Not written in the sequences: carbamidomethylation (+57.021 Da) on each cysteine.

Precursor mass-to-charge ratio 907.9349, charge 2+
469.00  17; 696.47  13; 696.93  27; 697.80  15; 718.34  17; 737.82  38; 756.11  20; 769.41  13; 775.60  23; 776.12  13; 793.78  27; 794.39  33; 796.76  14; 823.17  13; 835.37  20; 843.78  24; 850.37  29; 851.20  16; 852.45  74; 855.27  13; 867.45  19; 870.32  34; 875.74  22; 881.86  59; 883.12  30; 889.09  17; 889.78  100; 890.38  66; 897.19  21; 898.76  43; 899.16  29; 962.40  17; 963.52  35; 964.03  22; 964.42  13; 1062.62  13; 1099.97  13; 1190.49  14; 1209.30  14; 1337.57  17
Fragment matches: 718.34 (b7-18), 737.82 (y13^2), 794.39 (y14^2), 823.17 (y15^2), 835.37 (b8 or y8-17), 852.45 (y8), 898.76 (prec-18^2), 962.40 (y9-18), 963.52 (b9), 1190.49 (y11-18), 1337.57 (y12)
Sequence: GLGLHEEVQPSMDSSTK, probable, 90%
Chemical formula: C75H123N21O29S
Error: +2.0 ppm
Share of listed intensity explained: 30%
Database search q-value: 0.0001
Neutral mass: 1813.855 Da
Order not shown by the fragments: G1-L2, E6-Q9, P10-K17

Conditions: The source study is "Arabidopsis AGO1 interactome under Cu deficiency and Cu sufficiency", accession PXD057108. The origin of the sample is Arabidopsis thaliana. The study searches for proteins interacting with ARGONAUTE 1 (AGO1) in Arabidopsis seedlings grown under copper deficiency or copper sufficiency. Twin-Strep-tagged AGO1 complexes from independent transgenic lines were affinity purified and identified by tandem MS, with a TST-GFP line as a control for nonspecific binding. Sample details: strain: Col-0; material: seedlings; time: 12 days growth; extract: Strep-Tactin affinity purification of TST-AGO1 complexes. Digestion protease: trypsin. The instrument was Orbitrap Fusion, and the fragmentation method was CID. Fragment tolerance: 0.5 m/z.